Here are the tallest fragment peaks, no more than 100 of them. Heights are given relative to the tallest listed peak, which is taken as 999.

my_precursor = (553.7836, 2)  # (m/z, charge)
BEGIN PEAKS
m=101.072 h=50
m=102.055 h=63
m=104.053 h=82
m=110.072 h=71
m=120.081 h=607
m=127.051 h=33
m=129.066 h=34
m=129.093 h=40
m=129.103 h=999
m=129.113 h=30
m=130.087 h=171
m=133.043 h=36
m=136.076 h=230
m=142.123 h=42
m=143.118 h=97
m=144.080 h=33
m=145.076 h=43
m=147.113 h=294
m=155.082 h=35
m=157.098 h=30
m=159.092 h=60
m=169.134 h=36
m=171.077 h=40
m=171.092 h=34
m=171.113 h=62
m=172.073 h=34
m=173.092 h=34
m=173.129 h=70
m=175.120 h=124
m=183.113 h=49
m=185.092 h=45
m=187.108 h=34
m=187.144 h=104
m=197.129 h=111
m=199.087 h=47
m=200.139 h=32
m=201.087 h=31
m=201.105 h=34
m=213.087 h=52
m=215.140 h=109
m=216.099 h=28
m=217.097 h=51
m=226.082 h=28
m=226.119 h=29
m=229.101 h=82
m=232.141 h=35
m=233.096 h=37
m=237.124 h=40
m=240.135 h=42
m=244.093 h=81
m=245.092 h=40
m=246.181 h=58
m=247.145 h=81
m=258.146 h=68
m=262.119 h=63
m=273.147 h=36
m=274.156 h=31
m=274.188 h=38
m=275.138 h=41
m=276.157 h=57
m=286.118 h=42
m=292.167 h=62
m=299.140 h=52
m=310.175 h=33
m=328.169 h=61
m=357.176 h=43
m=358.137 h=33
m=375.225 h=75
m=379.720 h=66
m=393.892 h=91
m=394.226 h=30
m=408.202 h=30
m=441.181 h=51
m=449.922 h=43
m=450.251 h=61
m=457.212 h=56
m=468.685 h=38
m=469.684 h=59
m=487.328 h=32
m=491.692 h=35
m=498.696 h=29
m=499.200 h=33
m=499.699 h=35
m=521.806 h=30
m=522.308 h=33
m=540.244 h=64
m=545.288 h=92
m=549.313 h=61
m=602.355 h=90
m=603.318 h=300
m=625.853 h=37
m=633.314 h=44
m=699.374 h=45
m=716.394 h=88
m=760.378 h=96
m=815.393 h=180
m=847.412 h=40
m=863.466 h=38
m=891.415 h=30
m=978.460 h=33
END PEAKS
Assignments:
147.11	y1 +K
276.16	y2 +E
375.23	y3 +V
603.32	y5 +PM
815.39	y7 +PD
408.20	y7^2
978.46	y8 +Y
292.17	b2 +KY
129.10	y1-18
130.09	y1-17
258.15	y2-18
274.16	b2-18
275.14	b2-17
328.17	PMV internal
441.18	PDPM internal
457.21	PMVE internal
102.06	immonium E
104.05	immonium M
136.08	immonium Y
Proposed peptide: KYPDPMVEK
Chance of being right: 90%
Theoretical neutral mass: 1105.5478 Da; Error: +4.4 ppm; Cleavages seen: 6 of 8; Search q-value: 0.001; Neutral mass: 1105.553 Da

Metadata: Sample from Salmo salar. Conditions of this sample: material: blood serum. Proteins were cut into peptides with trypsin. MS2 spectra: HCD, acquired on Q Exactive.